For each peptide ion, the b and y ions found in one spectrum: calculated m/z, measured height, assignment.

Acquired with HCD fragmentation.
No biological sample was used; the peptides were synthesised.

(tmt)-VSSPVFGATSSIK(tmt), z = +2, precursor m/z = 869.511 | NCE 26
• 329.239|800 [b1]
• 376.276|680 [y1]
• 416.271|410 [b2]
• 489.360|170 [y2]
• 503.303|1000 [b3]
• 576.392|220 [y3]
• 618.363|130 [y10 2+]
• 663.424|200 [y4]
• 699.424|400 [b5]
• 764.472|290 [y5]
• 835.509|170 [y6]
• 846.492|420 [b6]
• 892.530|580 [y7]
• 903.514|160 [b7]
• 974.551|200 [b8]
• 1039.599|460 [y8]
• 1075.599|130 [b9]
• 1138.667|60 [y9]
• 1162.631|100 [b10]
• 1235.720|900 [y10]
• 1249.663|130 [b11]
• 1322.752|270 [y11]
• 1362.747|230 [b12]
• 1409.784|740 [y12]

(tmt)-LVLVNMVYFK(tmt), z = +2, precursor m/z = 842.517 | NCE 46
• 343.254|1000 [b1]
• 376.276|330 [y1]
• 442.323|770 [b2]
• 523.344|150 [y2]
• 555.407|480 [b3]
• 654.475|200 [b4]
• 686.407|120 [y3]
• 768.518|280 [b5]
• 785.476|40 [y4]
• 899.559|60 [b6]
• 916.516|20 [y5]
• 998.627|20 [b7]

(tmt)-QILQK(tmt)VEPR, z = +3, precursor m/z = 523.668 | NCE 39
• 175.119|170 [y1]
• 272.172|1000 [y2]
• 358.229|160 [b1]
• 401.214|10 [y3]
• 471.313|130 [b2]
• 493.303|10 [y6 2+]
• 500.283|20 [y4]
• 535.360|280 [b5 2+]
• 549.845|40 [y7 2+]
• 584.397|100 [b3]
• 584.895|190 [b6 2+]
• 606.387|70 [y8 2+]
• 649.416|790 [b7 2+]
• 712.456|40 [b4]
• 985.599|10 [y6]
• 1098.683|10 [y7]

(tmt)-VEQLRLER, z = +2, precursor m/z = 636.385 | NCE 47
• 175.119|1000 [y1]
• 304.162|130 [y2]
• 329.239|400 [b1]
• 417.246|170 [y3]
• 428.266|220 [b5 2+]
• 458.281|530 [b2]
• 549.329|40 [b7 2+]
• 586.340|630 [b3]
• 699.424|260 [b4]
• 814.489|60 [y6]
• 855.525|50 [b5]
• 943.532|70 [y7]

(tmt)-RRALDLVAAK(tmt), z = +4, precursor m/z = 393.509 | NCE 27
• 224.160|50 [y2 2+]
• 259.679|30 [y3 2+]
• 281.178|870 [b5 3+]
• 318.873|420 [b6 3+]
• 351.896|200 [b7 3+]
• 375.575|120 [b8 3+]
• 376.276|670 [y1]
• 399.254|10 [b9 3+]
• 421.264|980 [b5 2+]
• 447.313|740 [y2]
• 477.806|1000 [b6 2+]
• 518.350|680 [y3]
• 527.340|640 [b7 2+]
• 562.859|350 [b8 2+]
• 617.418|10 [y4]
• 730.502|30 [y5]

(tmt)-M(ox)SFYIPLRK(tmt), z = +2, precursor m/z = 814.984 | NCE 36
• 371.760|93 [y4 2+]
• 376.276|1000 [y1]
• 377.206|147 [b1]
• 464.238|80 [b2]
• 532.377|80 [y2]
• 583.368|227 [y7 2+]
• 611.306|67 [b3]
• 626.884|240 [y8 2+]
• 742.514|800 [y4]
• 855.598|320 [y5]
• 887.453|173 [b5]
• 1018.661|453 [y6]
• 1165.729|573 [y7]
• 1252.761|840 [y8]

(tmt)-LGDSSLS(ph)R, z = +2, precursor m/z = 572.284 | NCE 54
• 175.119|700 [y1]
• 343.254|300 [b1]
• 400.276|210 [b2]
• 515.303|1000 [b3]
• 602.335|240 [b4]
• 689.367|70 [b5]

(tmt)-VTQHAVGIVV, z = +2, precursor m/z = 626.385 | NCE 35
• 217.155|50 [y2]
• 329.239|20 [b1]
• 383.724|500 [b5 2+]
• 430.286|20 [b2]
• 433.258|110 [b6 2+]
• 461.769|380 [b7 2+]
• 462.269|1000 [y9 2+]
• 518.311|20 [b8 2+]
• 558.345|190 [b3]
• 695.404|40 [b4]
• 766.441|20 [b5]
• 923.531|30 [y9]

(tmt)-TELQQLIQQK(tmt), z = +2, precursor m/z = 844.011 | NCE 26
• 331.218|310 [b1]
• 376.276|720 [y1]
• 460.260|610 [b2]
• 504.334|550 [y2]
• 573.345|520 [b3]
• 614.385|30 [y8 2+]
• 632.393|1000 [y3]
• 701.403|560 [b4]
• 745.477|650 [y4]
• 829.462|640 [b5]
• 858.561|460 [y5]
• 942.546|760 [b6]
• 986.620|420 [y6]
• 1055.630|750 [b7]
• 1114.678|420 [y7]
• 1183.688|370 [b8]
• 1227.762|360 [y8]
• 1311.747|320 [b9]
• 1356.805|200 [y9]